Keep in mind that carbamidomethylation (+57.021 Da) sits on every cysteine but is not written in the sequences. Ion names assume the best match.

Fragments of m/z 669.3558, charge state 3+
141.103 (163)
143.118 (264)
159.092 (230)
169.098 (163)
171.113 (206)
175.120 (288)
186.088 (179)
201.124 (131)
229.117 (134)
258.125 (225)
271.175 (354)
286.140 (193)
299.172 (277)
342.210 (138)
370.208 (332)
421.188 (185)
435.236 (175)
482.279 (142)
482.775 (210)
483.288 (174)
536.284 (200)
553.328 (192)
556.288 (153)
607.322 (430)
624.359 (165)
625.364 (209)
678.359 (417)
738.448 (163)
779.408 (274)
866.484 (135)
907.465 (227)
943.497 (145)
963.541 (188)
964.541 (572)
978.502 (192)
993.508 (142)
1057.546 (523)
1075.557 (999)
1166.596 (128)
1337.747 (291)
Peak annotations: [(175.120, "y1"), (435.236, "y3"), (536.284, "y4"), (607.322, "y5"), (678.359, "y6"), (779.408, "y7"), (907.465, "y9"), (978.502, "y10"), (1075.557, "y11"), (186.088, "b3"), (299.172, "b4"), (1057.546, "y11-H2O"), (271.175, "a4"), (141.103, "internal-PA-CO"), (169.098, "internal-PA"), (258.125, "internal-AW"), (421.188, "internal-AWY"), (159.092, "W immonium")]
Proposed sequence: GGAIIAWYVPAGATAATPYR (99%)
Molecular formula: C94H140N24O25
Monoisotopic mass: 2005.0421 Da
Error: +1.7 ppm
Explained intensity: 56%
Backbone bonds with an ion: 11 of 19
Protein match: Probable M18 family aminopeptidase 2 (apeB, A0ABY3Z2E8)
Location: 62-81
Taxon: Streptomyces rimosus
Residues whose order the peaks leave open: G1-A3, I5-V9, G12-A13, P18-Y19

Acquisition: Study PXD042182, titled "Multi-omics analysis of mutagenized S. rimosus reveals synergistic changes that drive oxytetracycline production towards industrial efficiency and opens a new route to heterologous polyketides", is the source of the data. Taxon: Streptomyces rimosus subsp. rimosus. The sample: material: cells. Cleaved with trypsin. Instrument: Q Exactive HF. The software merged each recognised isotope cluster into one peak at charge 1.